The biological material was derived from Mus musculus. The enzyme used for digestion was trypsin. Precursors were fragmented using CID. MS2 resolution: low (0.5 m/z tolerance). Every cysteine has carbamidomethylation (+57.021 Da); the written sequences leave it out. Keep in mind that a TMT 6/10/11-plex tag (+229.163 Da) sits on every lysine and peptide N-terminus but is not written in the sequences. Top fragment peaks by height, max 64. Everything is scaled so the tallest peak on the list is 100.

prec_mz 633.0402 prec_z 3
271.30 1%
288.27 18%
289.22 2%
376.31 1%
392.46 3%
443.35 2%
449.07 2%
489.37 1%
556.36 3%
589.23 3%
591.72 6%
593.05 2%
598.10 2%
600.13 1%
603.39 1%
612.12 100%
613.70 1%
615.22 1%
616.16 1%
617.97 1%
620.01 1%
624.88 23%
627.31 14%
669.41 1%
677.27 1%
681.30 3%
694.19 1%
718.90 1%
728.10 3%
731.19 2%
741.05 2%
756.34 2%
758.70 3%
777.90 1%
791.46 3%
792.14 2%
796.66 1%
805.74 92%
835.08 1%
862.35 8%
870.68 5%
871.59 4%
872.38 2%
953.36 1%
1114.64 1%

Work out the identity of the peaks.
m/z 805.74: b13++
m/z 288.27: y2
m/z 627.31: y5
m/z 862.35: b14++
m/z 392.46: y6++
m/z 556.36: b3
m/z 728.10: y13++

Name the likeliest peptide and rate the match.
NVILSSAAERPLEIR - 0.99

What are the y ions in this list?
y2, y5, y6 and y13.

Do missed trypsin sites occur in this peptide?
No site was missed.